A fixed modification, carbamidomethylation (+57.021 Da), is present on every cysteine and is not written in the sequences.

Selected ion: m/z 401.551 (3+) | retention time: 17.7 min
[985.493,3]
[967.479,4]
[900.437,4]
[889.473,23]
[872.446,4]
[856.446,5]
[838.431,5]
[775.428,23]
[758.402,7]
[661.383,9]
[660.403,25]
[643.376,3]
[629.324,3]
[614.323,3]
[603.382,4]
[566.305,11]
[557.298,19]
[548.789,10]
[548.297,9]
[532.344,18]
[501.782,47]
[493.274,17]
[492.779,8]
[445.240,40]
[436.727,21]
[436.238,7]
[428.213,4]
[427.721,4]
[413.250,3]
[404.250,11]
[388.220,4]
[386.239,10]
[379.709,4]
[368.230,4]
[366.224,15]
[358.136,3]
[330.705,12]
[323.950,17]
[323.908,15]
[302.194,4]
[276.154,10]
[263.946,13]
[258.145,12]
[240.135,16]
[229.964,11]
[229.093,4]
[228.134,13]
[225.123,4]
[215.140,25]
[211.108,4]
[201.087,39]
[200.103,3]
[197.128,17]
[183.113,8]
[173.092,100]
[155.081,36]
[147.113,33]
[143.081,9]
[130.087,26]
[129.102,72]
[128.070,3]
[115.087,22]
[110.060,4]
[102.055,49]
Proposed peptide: AELNNEKKEK [99%]
Elemental formula: C50H87N15O19; Matched intensity: 67%; Backbone bonds with an ion: 9 of 9; Protein match: AP-2 complex subunit beta (AP2B1, P63010); Position in protein: 20-29
Marked peaks: 102.055 [imm. E] | 129.102 [y1-H2O] | 130.087 [y1-NH3] | 147.113 [y1] | 173.092 [a2] | 201.087 [b2] | 228.134 [internal LN] | 229.093 [internal NN] | 258.145 [y2-H2O] | 276.154 [y2] | 358.136 [internal NNE] | 379.709 [y6-NH3²⁺] | 386.239 [y3-H2O] | 388.220 [y6²⁺] | 404.250 [y3] | 428.213 [b4] | 436.238 [y7-H2O²⁺] | 436.727 [y7-NH3²⁺] | 445.240 [y7²⁺] | 492.779 [y8-H2O²⁺] | 493.274 [y8-NH3²⁺] | 501.782 [y8²⁺] | 532.344 [y4] | 557.298 [y9-H2O²⁺] | 566.305 [y9²⁺] | 643.376 [y5-H2O] | 661.383 [y5] | 758.402 [y6-NH3] | 775.428 [y6] | 872.446 [y7-NH3] | 889.473 [y7]

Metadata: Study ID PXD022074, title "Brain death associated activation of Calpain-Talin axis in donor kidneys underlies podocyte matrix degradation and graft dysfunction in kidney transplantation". Organism(s): Homo sapiens. Experimental condition: run type: fraction series; material: kidney cortex biopsy, pooled; fraction: gel slice 08. Protein digestion was performed with trypsin. Source instrument: Q Exactive HF.